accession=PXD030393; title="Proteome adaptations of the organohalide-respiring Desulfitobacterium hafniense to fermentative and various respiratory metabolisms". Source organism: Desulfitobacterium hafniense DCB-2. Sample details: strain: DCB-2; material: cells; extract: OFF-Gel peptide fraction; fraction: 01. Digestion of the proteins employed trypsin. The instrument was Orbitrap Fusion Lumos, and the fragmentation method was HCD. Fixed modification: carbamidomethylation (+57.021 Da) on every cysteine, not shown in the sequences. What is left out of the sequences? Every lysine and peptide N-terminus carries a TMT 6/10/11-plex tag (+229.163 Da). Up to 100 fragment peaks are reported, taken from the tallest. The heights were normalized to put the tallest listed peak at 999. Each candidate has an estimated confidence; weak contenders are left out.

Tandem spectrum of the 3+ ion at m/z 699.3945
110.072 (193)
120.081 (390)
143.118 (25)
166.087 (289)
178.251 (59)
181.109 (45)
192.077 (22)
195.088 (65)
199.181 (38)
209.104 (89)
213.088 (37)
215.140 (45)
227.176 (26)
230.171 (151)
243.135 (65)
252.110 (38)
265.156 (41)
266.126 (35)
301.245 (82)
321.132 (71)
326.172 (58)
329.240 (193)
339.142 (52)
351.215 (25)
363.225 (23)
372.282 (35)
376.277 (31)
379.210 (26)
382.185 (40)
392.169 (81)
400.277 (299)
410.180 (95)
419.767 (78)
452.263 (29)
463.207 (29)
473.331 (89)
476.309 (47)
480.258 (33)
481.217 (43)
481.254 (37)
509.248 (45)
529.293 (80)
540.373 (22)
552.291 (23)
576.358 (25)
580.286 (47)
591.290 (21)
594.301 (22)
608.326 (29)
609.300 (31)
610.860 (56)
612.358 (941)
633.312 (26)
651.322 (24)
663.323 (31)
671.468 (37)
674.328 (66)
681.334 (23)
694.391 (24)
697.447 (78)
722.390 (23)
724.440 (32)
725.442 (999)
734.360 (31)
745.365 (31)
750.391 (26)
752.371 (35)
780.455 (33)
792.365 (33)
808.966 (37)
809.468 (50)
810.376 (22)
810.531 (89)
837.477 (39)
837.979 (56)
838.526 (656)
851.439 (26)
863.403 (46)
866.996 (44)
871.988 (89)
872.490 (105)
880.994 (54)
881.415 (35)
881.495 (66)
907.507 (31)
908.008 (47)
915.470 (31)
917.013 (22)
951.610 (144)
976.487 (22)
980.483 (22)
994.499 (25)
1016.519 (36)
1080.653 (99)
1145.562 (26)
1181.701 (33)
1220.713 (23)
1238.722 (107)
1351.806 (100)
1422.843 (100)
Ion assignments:
b5	725.44
b4	612.36
b6	838.53
immonium F	120.08
b2	400.28
y1	166.09
b1	329.24
immonium H	110.07
cleaved tag	230.17
b7	951.61
b10	1238.72
b16-H2O 2+ 13C	872.49
b11	1351.81
b12	1422.84
b8	1080.65
internal-AH	209.10
b16-H2O 2+	871.99
a6	810.53
a1	301.25
a5	697.45
b16 2+ 13C	881.50
y7	674.33
internal-HG	195.09
internal-IE	243.14
internal-PDL	326.17
b15 2+ 13C	837.98
b16 2+	880.99
internal-HGGS	339.14
b14 2+ 13C	809.47
b17-H2O 2+ 13C	908.01
internal-IE-CO	215.14
internal-AH-CO	181.11
y2	265.16
b15 2+	837.48
internal-HGG	252.11
internal-LI-CO	199.18
internal-PD	213.09
b14 2+	808.97
y11	1016.52
a2	372.28
internal-AHG	266.13
b13 2+	780.46
b9	1181.70
y10	915.47
y8	745.37
b17-H2O 2+	907.51
y12	1145.56
internal-LI	227.18
internal-GIAH	379.21
b10-H2O	1220.71
Proposed peptide: VAPDLIIETGIAHGGSAVF
Estimated probability: 99%
PTMs: only the fixed ones; Monoisotopic mass: 2095.1516 Da; Precursor mass error: +4.8 ppm; Share of listed intensity explained: 78%; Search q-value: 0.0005; Protein's organism: Desulfitobacterium hafniense; Measured neutral mass: 2095.162 Da; Order not shown by the fragments: P3-D4